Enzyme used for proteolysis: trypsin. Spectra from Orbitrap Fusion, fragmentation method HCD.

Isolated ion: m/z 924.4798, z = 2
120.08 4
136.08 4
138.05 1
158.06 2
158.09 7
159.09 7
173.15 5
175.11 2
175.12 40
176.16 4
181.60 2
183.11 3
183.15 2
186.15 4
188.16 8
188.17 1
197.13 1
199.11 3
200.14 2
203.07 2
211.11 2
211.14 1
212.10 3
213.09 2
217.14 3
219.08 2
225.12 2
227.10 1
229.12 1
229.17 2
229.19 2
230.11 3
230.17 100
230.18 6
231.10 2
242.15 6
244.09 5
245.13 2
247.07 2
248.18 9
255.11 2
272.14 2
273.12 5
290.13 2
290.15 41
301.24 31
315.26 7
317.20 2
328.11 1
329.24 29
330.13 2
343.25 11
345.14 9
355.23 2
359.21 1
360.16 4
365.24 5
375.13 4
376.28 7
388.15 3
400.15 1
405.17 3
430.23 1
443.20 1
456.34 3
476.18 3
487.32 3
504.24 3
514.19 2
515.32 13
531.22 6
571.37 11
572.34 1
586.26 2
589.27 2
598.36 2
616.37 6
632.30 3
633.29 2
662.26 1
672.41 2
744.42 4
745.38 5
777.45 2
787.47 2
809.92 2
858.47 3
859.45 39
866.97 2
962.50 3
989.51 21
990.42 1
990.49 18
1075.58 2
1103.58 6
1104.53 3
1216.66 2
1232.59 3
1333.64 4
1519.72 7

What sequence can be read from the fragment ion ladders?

In neutral form, the 2+ precursor at m/z 924.4798 has a mass of 1846.945 Da.

y series from the C-terminal end, starting value H2O + H+ (19.018):
y1 175.12: +156.10 = R
y2 290.15: +115.03 = D
y3 405.17: +115.02 = D
y4 504.24: +99.07 = V
y5 632.30: +128.06 = Q
y6 745.38: +113.08 = L/I
y7 858.47: +113.09 = L/I
y8 989.51: +131.04 = M
y9 1104.53: +115.02 = D
y10 1232.59: +128.06 = Q
y11 1333.64: +101.05 = T
y12 1519.72: +186.08 = W
From the last y ion to the whole peptide (MH+): 328.23 = V with the terminal +229.16

Starting from a proton (1.007), the b series reads from the N-terminus:
b1 329.24: +328.23 = V with the terminal +229.16
b2 515.32: +186.08 = W
b3 616.37: +101.05 = T
b4 744.42: +128.05 = Q
b5 859.45: +115.03 = D
b6 990.49: +131.04 = M
b7 1103.58: +113.09 = L/I
b8 1216.66: +113.08 = L/I

Matched peptide: [TMT6plex]-VWTQDMILQVDDR. Calculated mass: 1846.945 Da. Caveat: nothing in these steps tells L from I.

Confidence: 99%
Fragment ions: 158.09 is y1-NH3, 159.09 is imm. W, 175.12 is y1, 212.10 is TQ-H2O internal, 217.14 is MI-CO internal, 219.08 is DM-CO internal, 230.11 is TQ internal, 230.17 is cleaved tag, 242.15 is LQ internal, 244.09 is QD internal, 245.13 is MI internal, 247.07 is DM internal, 272.14 is y2-H2O, 273.12 is y2-NH3, 290.15 is y2, 301.24 is a1, 329.24 is b1, 330.13 is VDD internal, 345.14 is TQD internal, 355.23 is ILQ internal, 360.16 is DMI internal, 375.13 is QDM internal, 388.15 is y3-NH3, 405.17 is y3, 476.18 is TQDM internal, 487.32 is a2, 504.24 is y4, 515.32 is b2, 531.22 is WTQD internal, 598.36 is b3-H2O, 616.37 is b3, 632.30 is y5, 744.42 is b4, 745.38 is y6, 858.47 is y7, 859.45 is b5, 962.50 is a6, 989.51 is y8, 990.49 is b6, 1075.58 is a7, 1103.58 is b7, 1104.53 is y9, 1216.66 is b8, 1232.59 is y10, 1333.64 is y11, 1519.72 is y12